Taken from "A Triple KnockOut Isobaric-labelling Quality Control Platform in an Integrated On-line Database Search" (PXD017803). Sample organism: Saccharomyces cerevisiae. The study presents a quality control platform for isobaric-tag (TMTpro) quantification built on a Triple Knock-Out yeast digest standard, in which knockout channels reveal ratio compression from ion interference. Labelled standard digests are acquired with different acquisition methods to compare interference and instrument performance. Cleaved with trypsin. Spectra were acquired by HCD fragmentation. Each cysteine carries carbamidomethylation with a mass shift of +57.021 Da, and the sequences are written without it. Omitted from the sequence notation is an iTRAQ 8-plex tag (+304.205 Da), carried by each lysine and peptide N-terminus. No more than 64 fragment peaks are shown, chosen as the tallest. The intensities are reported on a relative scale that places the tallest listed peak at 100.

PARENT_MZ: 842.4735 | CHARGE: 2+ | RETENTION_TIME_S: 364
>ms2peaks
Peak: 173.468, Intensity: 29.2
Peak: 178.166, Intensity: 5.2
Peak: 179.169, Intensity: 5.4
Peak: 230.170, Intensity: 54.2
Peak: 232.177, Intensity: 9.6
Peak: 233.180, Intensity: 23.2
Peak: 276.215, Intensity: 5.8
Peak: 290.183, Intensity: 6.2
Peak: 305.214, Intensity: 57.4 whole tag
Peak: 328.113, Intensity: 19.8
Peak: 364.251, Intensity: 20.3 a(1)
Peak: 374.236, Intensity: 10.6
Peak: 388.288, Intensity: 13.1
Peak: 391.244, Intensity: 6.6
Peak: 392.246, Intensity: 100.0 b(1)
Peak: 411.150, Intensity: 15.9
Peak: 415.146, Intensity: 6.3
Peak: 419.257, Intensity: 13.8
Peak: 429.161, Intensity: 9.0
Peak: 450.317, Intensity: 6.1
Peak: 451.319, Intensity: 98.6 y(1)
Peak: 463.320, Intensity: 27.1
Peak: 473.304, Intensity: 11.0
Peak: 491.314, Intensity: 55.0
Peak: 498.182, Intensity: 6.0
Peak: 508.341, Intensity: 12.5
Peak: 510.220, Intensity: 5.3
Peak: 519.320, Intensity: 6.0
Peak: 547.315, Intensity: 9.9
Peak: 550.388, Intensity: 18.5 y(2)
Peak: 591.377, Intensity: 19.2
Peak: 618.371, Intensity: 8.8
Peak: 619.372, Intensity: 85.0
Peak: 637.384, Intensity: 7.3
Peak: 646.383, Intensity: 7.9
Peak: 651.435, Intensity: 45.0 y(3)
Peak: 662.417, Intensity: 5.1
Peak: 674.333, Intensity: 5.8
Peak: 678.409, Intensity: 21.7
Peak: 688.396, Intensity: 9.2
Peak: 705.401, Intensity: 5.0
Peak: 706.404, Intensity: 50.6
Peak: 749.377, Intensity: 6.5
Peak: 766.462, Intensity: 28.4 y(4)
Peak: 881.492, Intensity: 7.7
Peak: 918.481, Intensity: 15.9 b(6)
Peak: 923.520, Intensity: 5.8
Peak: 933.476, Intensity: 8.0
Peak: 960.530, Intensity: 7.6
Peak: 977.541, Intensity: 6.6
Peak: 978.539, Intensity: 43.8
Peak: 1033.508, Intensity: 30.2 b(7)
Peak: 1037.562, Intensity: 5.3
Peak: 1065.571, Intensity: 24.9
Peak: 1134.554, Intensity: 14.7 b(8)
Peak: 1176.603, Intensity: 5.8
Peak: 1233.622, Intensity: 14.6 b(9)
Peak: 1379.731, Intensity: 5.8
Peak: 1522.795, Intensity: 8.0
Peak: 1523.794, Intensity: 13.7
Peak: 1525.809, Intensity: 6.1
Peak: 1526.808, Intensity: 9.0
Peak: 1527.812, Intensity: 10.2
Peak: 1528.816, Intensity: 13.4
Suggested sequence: SQTPAEDTVK (99%)
Modifications: only the fixed ones; Molecular formula: C58[13C]14H122N18[15N]2O25; Monoisotopic mass: 1682.9300 Da; Error: +1.4 ppm; Bonds covered: 5 of 9; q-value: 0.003; Organism: Streptococcus sp.; Precursor neutral mass: 1682.932 Da